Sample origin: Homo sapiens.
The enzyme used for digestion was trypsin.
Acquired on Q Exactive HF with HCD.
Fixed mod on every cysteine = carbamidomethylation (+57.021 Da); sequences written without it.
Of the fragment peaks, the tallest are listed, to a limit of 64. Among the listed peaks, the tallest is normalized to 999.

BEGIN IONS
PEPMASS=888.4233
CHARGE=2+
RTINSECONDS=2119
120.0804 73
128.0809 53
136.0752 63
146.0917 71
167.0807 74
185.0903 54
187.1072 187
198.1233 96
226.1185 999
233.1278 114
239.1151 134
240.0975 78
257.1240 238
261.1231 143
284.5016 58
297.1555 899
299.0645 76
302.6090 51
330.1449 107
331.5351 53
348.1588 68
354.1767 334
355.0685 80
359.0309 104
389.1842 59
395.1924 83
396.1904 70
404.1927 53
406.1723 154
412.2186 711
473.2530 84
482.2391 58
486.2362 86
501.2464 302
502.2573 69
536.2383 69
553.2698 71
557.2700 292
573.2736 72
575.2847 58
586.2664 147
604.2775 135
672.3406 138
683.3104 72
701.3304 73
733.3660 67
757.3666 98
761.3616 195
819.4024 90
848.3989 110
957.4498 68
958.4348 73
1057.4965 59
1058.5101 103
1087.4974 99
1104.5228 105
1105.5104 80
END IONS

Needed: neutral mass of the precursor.
1774.832 Da, found by subtracting 1.00728 from the m/z and multiplying the difference by 2.

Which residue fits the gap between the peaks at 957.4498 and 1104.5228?
The peaks are 147.0730 apart, matching phenylalanine (F) with residue mass 147.0684.

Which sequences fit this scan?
{"QQPSYPQQFPYPQAP": "confident"}

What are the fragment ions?
120.0804 [imm F], 136.0752 [imm Y], 187.1072 [y2], 239.1151 [b2-H2O], 240.0975 [b2-NH3], 257.1240 [b2], 297.1555 [y3-H2O], 330.1449 [int. PSY-H2O], 348.1588 [int. PSY], 354.1767 [b3], 389.1842 [int. YPQ], 395.1924 [y4-NH3], 404.1927 [int. QQF], 412.2186 [y4], 486.2362 [int. PYPQ], 501.2464 [int. PQQF], 557.2700 [int. PYPQA], 575.2847 [y5], 586.2664 [b5-H2O], 604.2775 [b5], 672.3406 [y6], 683.3104 [b6-H2O], 701.3304 [b6], 761.3616 [int. PQQFPY], 819.4024 [y7], 957.4498 [b8], 1058.5101 [y9-NH3], 1087.4974 [b9-NH3], 1104.5228 [b9]

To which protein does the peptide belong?
Lysyl oxidase homolog 1 (LOXL1, Q08397), residues 169 to 183.

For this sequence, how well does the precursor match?
The calculated m/z equals 888.4230; accordingly, the error equals +0.3 ppm.

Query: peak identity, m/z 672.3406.
At m/z 672.3406: y6, corresponding to the last 6 residues (PYPQAP), charge 1+.